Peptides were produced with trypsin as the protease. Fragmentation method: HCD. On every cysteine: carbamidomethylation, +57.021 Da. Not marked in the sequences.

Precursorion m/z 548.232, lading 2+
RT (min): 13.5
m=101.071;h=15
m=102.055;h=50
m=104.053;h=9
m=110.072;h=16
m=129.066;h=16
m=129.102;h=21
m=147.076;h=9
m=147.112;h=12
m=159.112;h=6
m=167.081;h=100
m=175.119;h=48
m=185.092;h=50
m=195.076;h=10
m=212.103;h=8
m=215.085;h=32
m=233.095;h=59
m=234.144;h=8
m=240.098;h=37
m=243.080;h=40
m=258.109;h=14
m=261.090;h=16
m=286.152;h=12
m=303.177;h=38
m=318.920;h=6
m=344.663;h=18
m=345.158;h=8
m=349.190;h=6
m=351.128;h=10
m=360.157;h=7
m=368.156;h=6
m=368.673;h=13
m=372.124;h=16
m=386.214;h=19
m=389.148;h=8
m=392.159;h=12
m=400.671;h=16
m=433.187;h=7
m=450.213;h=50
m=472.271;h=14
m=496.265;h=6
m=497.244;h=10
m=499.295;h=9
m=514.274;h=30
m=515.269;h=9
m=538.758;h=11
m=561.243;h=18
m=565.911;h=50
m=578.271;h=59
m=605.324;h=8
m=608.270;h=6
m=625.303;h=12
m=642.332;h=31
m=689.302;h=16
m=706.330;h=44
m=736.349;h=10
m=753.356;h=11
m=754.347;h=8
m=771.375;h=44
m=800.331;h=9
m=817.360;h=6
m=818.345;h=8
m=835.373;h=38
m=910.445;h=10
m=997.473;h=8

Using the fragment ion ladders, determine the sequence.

The precursor at m/z 548.232 with charge 2+ has a neutral mass of 1094.449 Da.

y series, reading in from the C-terminus, initial value water plus a proton (19.018):
y1 175.119: +156.101 = R
y2 303.177: +128.058 = Q
y3 450.213: +147.036 = M(+15.99)
y4 578.271: +128.058 = Q
y5 706.330: +128.059 = Q
y6 835.373: +129.043 = E
Last y ion to whole peptide (MH+): 260.08 = a gap (could be E + M, in either order)

That gives {260.08}EQQM(+15.99)QR; these steps do not settle the rest.

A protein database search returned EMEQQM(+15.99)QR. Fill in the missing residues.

260.08: EM, 260.083 by calculation
The peptide's calculated mass is 1094.448 Da.

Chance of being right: 99%
Peak labels: a2 at 233.095 | y4 at 578.271 | y3 at 450.213 | a1 at 102.055 | y1 at 175.119 | y6-CH4SO at 771.375 | y5 at 706.330 | b2-H2O at 243.080 | y2 at 303.177 | y6 at 835.373 | EQ-H2O internal at 240.098 | y5-CH4SO at 642.332 | y4-CH4SO at 514.274 | y3-CH4SO at 386.214 | y4-NH3 at 561.243 | b2 at 261.090 | b3-H2O at 372.124 | y5-NH3 at 689.302 | immonium Q at 101.071 | EQ internal at 258.109 | y2-NH3 at 286.152 | immonium M at 104.053 | MEQ internal at 389.148 | y6-NH3 at 818.345 | y5-NH3(2+) at 345.158 | y3-NH3 at 433.187 | y6-H2O at 817.360